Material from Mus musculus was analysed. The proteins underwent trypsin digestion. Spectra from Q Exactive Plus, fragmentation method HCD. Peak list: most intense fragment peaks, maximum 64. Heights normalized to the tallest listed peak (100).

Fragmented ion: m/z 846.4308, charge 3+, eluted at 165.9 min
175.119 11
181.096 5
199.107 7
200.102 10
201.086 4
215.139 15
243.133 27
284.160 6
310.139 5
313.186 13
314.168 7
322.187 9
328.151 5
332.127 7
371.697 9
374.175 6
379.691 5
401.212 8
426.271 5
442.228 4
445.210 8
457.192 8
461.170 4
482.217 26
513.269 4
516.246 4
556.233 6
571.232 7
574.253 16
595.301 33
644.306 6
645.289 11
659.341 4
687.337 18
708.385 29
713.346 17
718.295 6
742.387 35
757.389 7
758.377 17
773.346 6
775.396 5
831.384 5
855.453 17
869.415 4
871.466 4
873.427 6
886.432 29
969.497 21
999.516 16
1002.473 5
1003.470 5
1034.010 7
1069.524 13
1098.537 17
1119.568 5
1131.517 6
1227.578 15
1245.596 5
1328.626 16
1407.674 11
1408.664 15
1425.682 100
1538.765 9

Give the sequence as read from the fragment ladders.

The neutral mass is 2536.271 Da for the 3+ precursor at m/z 846.4308.

y ladder, read from the C-terminal end, beginning with water plus a proton (19.018):
y1 175.119: +156.101 = R
y2 322.187: +147.068 = F
y3 482.217: +160.030 = C(+57.02)
y4 595.301: +113.084 = L/I
y5 708.385: +113.084 = L/I
y6 855.453: +147.068 = F
y7 969.497: +114.044 = N
y8 1098.537: +129.040 = E
y9 1227.578: +129.041 = E
y10 1328.626: +101.048 = T
y11 1425.682: +97.056 = P
y12 1538.765: +113.083 = L/I
From the final y ion to the whole peptide (MH+): 998.51 = an unread stretch

With a proton (1.007) as the starting point, the b ladder from the N-terminus reads:
b2 243.133: +242.126 = a gap, perhaps E + L/I, or K + N
b3 374.175: +131.042 = M
b4 445.210: +71.035 = A
b5 574.253: +129.043 = E
b6 687.337: +113.084 = L/I
b7 758.377: +71.040 = A
b8 886.432: +128.055 = Q
b9 999.516: +113.084 = L/I

That gives (242.126 Da)MAELAQLLPTEENFLLC(+57.02)FR; these steps do not settle the rest. Any L could be I.

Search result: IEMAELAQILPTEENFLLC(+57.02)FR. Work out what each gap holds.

The gap of 242.126 is IE, calculated 242.127.
Its calculated mass is 2536.271 Da, and the precursor gives 2536.271.

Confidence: 0.99
Peak assignments: [(175.119, "y1"), (322.187, "y2"), (482.217, "y3"), (595.301, "y4"), (708.385, "y5"), (855.453, "y6"), (969.497, "y7"), (1098.537, "y8"), (1227.578, "y9"), (1328.626, "y10"), (1425.682, "y11"), (713.346, "y11++"), (1538.765, "y12"), (243.133, "b2"), (374.175, "b3"), (445.210, "b4"), (574.253, "b5"), (687.337, "b6"), (758.377, "b7"), (886.432, "b8"), (999.516, "b9"), (1407.674, "y11-H2O"), (1408.664, "y11-NH3"), (215.139, "a2"), (659.341, "a6"), (181.096, "PT-H2O internal"), (199.107, "PT internal"), (200.102, "AQ internal"), (201.086, "AE internal"), (310.139, "PTE-H2O internal"), (313.186, "LAQ internal"), (314.168, "AEL internal"), (328.151, "PTE internal"), (332.127, "EMA internal"), (426.271, "LAQI internal"), (442.228, "ELAQ internal"), (457.192, "PTEE internal"), (461.170, "EMAE internal"), (571.232, "PTEEN internal")]